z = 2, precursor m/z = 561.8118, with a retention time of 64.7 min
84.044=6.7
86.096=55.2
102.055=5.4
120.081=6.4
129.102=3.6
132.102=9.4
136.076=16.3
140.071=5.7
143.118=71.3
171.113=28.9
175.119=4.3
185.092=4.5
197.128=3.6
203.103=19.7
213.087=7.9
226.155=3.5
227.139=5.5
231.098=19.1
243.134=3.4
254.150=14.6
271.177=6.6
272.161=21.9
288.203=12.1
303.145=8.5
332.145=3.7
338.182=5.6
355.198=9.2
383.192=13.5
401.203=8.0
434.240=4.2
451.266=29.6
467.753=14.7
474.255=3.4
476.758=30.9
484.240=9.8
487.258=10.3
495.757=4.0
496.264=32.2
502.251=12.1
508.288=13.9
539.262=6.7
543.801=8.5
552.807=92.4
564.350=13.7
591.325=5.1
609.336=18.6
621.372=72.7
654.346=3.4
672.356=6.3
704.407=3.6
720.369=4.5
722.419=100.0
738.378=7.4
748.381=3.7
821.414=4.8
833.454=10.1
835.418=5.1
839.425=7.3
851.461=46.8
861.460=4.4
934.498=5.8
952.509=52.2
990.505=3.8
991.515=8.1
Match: GLTETGLYRI
Reliability: 99%
Elemental formula: C50H83N13O16; Monoisotopic mass: 1121.6081 Da; Share of listed intensity explained: 85%; Backbone bonds with an ion: 8 of 9; Precursor neutral mass: 1121.609 Da
Ions assigned: 132.102 (y1) | 288.203 (y2) | 451.266 (y3) | 564.350 (y4) | 621.372 (y5) | 722.419 (y6) | 851.461 (y7) | 952.509 (y8) | 476.758 (y8(2+)) | 171.113 (b2) | 272.161 (b3) | 401.203 (b4) | 502.251 (b5) | 672.356 (b7) | 835.418 (b8) | 991.515 (b9) | 496.264 (b9(2+)) | 271.177 (y2-NH3) | 434.240 (y3-NH3) | 704.407 (y6-H2O) | 833.454 (y7-H2O) | 934.498 (y8-H2O) | 467.753 (y8-H2O(2+)) | 254.150 (b3-H2O) | 383.192 (b4-H2O) | 484.240 (b5-H2O) | 654.346 (b7-H2O) | 487.258 (b9-H2O(2+)) | 143.118 (a2) | 474.255 (a5) | 552.807 (precursor-H2O(2+)) | 203.103 (int TE-CO) | 213.087 (int TE-H2O) | 231.098 (int TE) | 332.145 (int TET) | 84.044 (imm. E-H2O) | 86.096 (imm. L/I) | 102.055 (imm. E) | 136.076 (imm. Y)

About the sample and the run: Material from Homo sapiens was analysed. Recorded for this sample: run type: fraction series; strain: SK-N-MC expressing HLA-A*02:01; material: cells; health: Ewing sarcoma; treatment: interferon gamma; dose: 100 IU/mL; time: 24 h; extract: HLA class I peptides (bb7.2 immunoprecipitation); fraction: 2. The analysis was done without digesting the sample with a protease. These are HCD spectra acquired on Orbitrap Fusion.